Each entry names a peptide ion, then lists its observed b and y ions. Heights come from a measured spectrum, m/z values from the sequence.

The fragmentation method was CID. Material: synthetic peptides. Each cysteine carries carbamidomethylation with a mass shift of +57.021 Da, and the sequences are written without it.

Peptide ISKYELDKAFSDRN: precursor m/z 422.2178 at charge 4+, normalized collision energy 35
133.061 1 y1
165.113 1 b3 2+
201.123 1 b2
246.114 1 y4 2+
279.812 1 y7 3+
289.162 1 y2
311.166 1 b5 2+
318.154 1 y8 3+
319.648 1 y5 2+
326.515 1 b8 3+
329.218 1 b3
350.194 1 b9 3+
355.849 1 y9 3+
367.708 1 b6 2+
398.863 1 y10 3+
399.217 1 b10 3+
404.189 1 y3
428.227 1 b11 3+
453.218 1 y11 3+
466.570 1 b12 3+
476.728 2 y8 2+
489.269 1 b8 2+
491.221 2 y4
492.282 1 b4
495.916 7 y12 3+
524.787 1 b9 2+
524.927 100 y13 3+
533.270 3 y9 2+
597.791 1 y10 2+
598.322 1 b10 2+
621.324 1 b5
638.289 1 y5
679.323 5 y11 2+
699.351 1 b12 2+
709.326 1 y6
734.408 1 b6
777.402 1 b13 2+
837.421 1 y7
849.435 1 b7
952.448 1 y8
977.530 1 b8
1048.567 1 b9
1065.532 1 y9

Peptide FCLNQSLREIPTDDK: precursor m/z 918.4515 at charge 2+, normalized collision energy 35
262.140 4 y2
308.106 2 b2
377.167 4 y3
409.201 1 y7 2+
421.190 1 b3
478.214 3 y4
487.251 1 y8 2+
510.258 1 b8 2+
535.233 1 b4
574.779 1 b9 2+
575.267 60 y5
587.309 1 y10 2+
631.322 1 b10 2+
651.338 1 y11 2+
663.292 1 b5
679.848 1 b11 2+
688.351 7 y6
708.360 2 y12 2+
730.372 1 b12 2+
750.324 1 b6
764.902 6 y13 2+
787.885 1 b13 2+
817.394 2 y7
844.917 4 y14 2+
845.399 4 b14 2+
863.408 2 b7
973.495 5 y8
1019.509 4 b8
1086.579 2 y9
1148.552 16 b9
1173.611 6 y10
1261.636 100 b10
1301.670 2 y11
1358.688 1 b11
1415.713 3 y12
1459.736 3 b12
1528.797 2 y13
1574.763 20 b13
1689.790 5 b14

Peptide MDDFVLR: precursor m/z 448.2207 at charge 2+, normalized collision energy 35
175.119 9 y1
247.075 38 b2
288.203 24 y2
325.187 1 y5 2+
362.102 21 b3
387.271 34 y3
509.170 8 b4
534.340 27 y4
608.238 8 b5
649.367 100 y5
721.323 5 b6
764.394 79 y6

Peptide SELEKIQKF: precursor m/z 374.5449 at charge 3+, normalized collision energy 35
166.086 4 y1
211.624 1 y3 2+
217.082 16 b2
268.166 1 y4 2+
294.155 1 b5 2+
294.181 1 y2
330.166 1 b3
332.213 1 y5 2+
350.697 1 b6 2+
396.734 4 y6 2+
414.727 1 b7 2+
422.240 1 y3
453.276 100 y7 2+
459.209 1 b4
478.774 4 b8 2+
517.798 4 y8 2+
535.324 1 y4
587.304 1 b5
663.419 1 y5
700.388 1 b6
792.461 1 y6
828.446 1 b7

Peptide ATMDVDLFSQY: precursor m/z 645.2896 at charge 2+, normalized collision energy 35
182.081 16 y1
304.133 3 b3
310.140 87 y2
397.172 3 y3
419.159 15 b4
518.228 22 b5
633.255 28 b6
746.339 7 b7
772.351 14 y6
871.420 1 y7
893.407 7 b8
980.439 100 b9
986.447 1 y8
1108.498 61 b10
1218.535 1 y10

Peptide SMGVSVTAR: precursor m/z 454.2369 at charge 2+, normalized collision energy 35
175.119 1 y1
219.080 27 b2
223.640 1 y4 2+
246.156 4 y2
267.156 1 y5 2+
276.101 7 b3
316.690 1 y6 2+
345.201 1 y7 2+
347.204 36 y3
375.170 46 b4
410.721 3 y8 2+
446.272 14 y4
462.202 3 b5
533.304 84 y5
561.270 4 b6
632.373 6 y6
662.318 2 b7
689.394 100 y7
733.355 1 b8

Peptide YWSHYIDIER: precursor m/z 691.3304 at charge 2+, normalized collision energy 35
304.162 4 y2
323.182 2 y5 2+
350.150 15 b2
404.714 1 y6 2+
417.246 46 y3
437.182 4 b3
473.243 26 y7 2+
483.211 1 b7 2+
516.759 86 y8 2+
532.273 24 y4
539.753 1 b8 2+
574.241 12 b4
604.275 1 b9 2+
609.799 23 y9 2+
645.357 50 y5
737.304 22 b5
808.420 85 y6
850.388 12 b6
945.479 37 y7
965.415 40 b7
1032.511 100 y8
1078.499 4 b8
1207.542 9 b9
1218.590 1 y9

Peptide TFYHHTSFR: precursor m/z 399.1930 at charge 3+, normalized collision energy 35
175.119 1 y1
205.113 1 y3 2+
249.123 16 b2
255.637 1 y4 2+
275.126 1 b4 2+
322.187 1 y2
324.167 5 y5 2+
343.656 2 b5 2+
392.696 3 y6 2+
394.180 1 b6 2+
409.219 2 y3
412.187 1 b3
474.228 100 y7 2+
510.267 4 y4
511.230 1 b8 2+
547.762 15 y8 2+
549.246 1 b4
647.326 10 y5
686.305 1 b5
784.385 1 y6
787.352 1 b6
874.384 1 b7

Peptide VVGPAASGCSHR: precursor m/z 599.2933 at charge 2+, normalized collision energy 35
175.119 1 y1
199.144 1 b2
256.166 1 b3
312.178 1 y2
352.151 1 y6 2+
353.218 1 b4
387.669 2 y7 2+
399.210 1 y3
423.188 1 y8 2+
424.255 1 b5
471.714 26 y9 2+
495.293 5 b6
500.225 100 y10 2+
512.237 1 b11 2+
549.759 10 y11 2+
559.241 2 y4
616.262 9 y5
639.346 1 b8
703.294 20 y6
774.331 8 y7
799.377 1 b9
845.368 2 y8
886.409 1 b10
942.421 3 y9
999.443 11 y10
1023.468 2 b11
1098.511 1 y11

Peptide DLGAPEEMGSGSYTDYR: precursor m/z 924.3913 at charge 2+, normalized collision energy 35
286.140 5 b3
338.182 12 y2
357.177 11 b4
453.209 3 y3
454.230 2 b5
503.217 2 y9 2+
554.257 7 y4
583.272 1 b6
697.780 3 y12 2+
712.315 7 b7
717.320 10 y5
746.306 100 y13 2+
781.825 12 y14 2+
804.352 10 y6
810.336 27 y15 2+
843.355 15 b8
861.374 12 y7
900.377 6 b9
948.406 6 y8
987.409 6 b10
1005.427 31 y9
1044.430 6 b11
1131.462 6 b12
1136.468 18 y10
1265.510 10 y11
1294.526 1 b13
1394.553 1 y12
1395.573 4 b14
1491.606 53 y13
1510.600 5 b15
1619.664 1 y15
1673.664 1 b16